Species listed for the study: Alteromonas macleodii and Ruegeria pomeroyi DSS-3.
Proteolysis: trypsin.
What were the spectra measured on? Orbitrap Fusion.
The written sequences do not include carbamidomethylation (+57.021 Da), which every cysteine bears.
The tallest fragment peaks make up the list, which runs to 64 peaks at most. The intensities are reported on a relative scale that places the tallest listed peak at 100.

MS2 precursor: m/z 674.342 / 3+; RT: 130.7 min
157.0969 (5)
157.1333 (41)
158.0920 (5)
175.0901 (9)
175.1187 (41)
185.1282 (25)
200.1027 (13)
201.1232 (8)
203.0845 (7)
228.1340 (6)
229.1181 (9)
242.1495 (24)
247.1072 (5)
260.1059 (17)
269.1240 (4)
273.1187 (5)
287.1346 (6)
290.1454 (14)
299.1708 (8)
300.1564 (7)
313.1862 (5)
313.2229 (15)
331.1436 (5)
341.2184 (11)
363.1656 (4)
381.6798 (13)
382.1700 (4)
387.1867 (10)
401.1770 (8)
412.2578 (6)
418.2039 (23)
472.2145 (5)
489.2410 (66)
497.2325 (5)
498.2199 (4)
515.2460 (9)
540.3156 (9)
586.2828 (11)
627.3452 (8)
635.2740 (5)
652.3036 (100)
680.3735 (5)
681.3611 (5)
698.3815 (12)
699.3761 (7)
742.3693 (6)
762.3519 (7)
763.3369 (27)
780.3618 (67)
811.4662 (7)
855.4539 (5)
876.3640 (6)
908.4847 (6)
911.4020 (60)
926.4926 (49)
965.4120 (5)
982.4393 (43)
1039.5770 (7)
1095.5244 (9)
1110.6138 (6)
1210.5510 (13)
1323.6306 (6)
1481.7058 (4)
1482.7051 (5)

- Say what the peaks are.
  157.0969 [GV internal]; 157.1333 [a2+]; 158.0920 [y1-NH3+]; 175.0901 [AM-CO internal]; 175.1187 [y1+]; 185.1282 [b2+]; 200.1027 [AQ internal]; 201.1232 [LD-CO internal]; 203.0845 [AM internal]; 228.1340 [GVA internal]; 229.1181 [LD internal]; 242.1495 [b3+]; 260.1059 [MQ internal]; 269.1240 [AQS-H2O internal]; 273.1187 [y2-NH3+]; 287.1346 [AQS internal]; 290.1454 [y2+]; 299.1708 [VAQ internal]; 300.1564 [ALD internal]; 313.2229 [a4+]; 331.1436 [AMQ internal]; 341.2184 [b4+]; 363.1656 [QYA internal]; 381.6798 [y6-H2O++]; 382.1700 [y6-NH3++]; 387.1867 [SALD internal]; 401.1770 [y3-NH3+]; 412.2578 [b5+]; 418.2039 [y3+]; 472.2145 [y4-NH3+]; 489.2410 [y4+]; 540.3156 [b6+]; 627.3452 [b7+]; 635.2740 [y5-NH3+]; 652.3036 [y5+]; 680.3735 [b8-H2O+]; 681.3611 [b8-NH3+]; 698.3815 [b8+]; 762.3519 [y6-H2O+]; 763.3369 [y6-NH3+]; 780.3618 [y6+]; 811.4662 [b9+]; 908.4847 [b10-H2O+]; 911.4020 [y7+]; 926.4926 [b10+]; 965.4120 [y8-NH3+]; 982.4393 [y8+]; 1039.5770 [b11+]; 1095.5244 [y9+]; 1110.6138 [b12+]; 1210.5510 [y10+]; 1323.6306 [y11+]; 1481.7058 [y13+]; 1482.7051 [y13+ M+1]

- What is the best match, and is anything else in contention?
  #1 AIGVAQSALDIAMQYAQDR (0.99)